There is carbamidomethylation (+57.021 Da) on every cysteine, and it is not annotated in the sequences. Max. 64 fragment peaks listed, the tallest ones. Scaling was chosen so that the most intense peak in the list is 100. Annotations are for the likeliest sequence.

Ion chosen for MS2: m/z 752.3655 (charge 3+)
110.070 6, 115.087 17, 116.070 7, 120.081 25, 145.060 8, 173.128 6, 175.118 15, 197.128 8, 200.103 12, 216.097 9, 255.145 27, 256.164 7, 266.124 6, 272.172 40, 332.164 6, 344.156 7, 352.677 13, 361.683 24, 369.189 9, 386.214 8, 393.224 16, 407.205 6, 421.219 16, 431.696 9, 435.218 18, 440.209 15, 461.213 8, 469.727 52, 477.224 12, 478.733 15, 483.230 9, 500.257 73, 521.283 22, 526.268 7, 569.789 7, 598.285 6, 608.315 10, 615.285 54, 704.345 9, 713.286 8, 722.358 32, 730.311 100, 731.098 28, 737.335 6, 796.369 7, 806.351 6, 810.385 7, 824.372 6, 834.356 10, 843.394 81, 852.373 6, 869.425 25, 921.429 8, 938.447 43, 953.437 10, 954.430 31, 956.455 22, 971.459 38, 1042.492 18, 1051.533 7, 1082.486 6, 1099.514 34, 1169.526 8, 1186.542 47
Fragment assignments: 110.070 (imm(H)), 115.087 (a(1)), 120.081 (imm(F)), 145.060 (SG internal), 175.118 (y(1)), 200.103 (AQ internal), 216.097 (QS internal), 255.145 (y(2)-NH3), 256.164 (b(2)), 266.124 (HQ internal), 272.172 (y(2)), 344.156 (SGAQ internal), 352.677 (b(6)-H2O(2+)), 361.683 (b(6)(2+)), 369.189 (y(3)-NH3), 386.214 (y(3)), 393.224 (b(3)), 435.218 (b(7)(2+)), 469.727 (b(8)-H2O(2+)), 477.224 (y(8)-H2O(2+)), 478.733 (b(8)(2+)), 483.230 (y(4)-NH3), 500.257 (y(4)), 521.283 (b(4)), 526.268 (b(9)-H2O(2+)), 569.789 (b(10)-H2O(2+)), 608.315 (b(5)), 615.285 (y(5)), 704.345 (b(6)-H2O), 713.286 (y(6)-NH3), 722.358 (b(6)), 730.311 (y(6)), 843.394 (y(7)), 869.425 (b(7)), 938.447 (b(8)-H2O), 953.437 (y(8)-H2O), 954.430 (y(8)-NH3), 956.455 (b(8)), 971.459 (y(8)), 1042.492 (y(9)), 1051.533 (b(9)-H2O), 1082.486 (y(10)-NH3), 1099.514 (y(10)), 1169.526 (y(11)-NH3), 1186.542 (y(11))
Peptide candidates:
  (+28.03)-NLHQSNFSLSGAQIDDNNPR (good)
Modified residues: dimethylation on the N-terminus
Explained intensity: 86%
Cleavages seen: 18 of 19
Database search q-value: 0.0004
Protein match: Dihydropyrimidinase-related protein 1 (Crmp1, P97427)
Residues: 533-552
Taxon: Mus musculus
Neutral mass: 2254.075 Da

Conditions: Sample from Mus musculus. Sample details: strain: C57BL/6; material: primary cortical neurons (embryonic, 7 days in vitro); medium: neurobasal medium with B27; extract: N-terminal peptide enrichment (TAILS); fraction: fraction 2. Enzyme: trypsin. Acquisition: HCD on LTQ Orbitrap.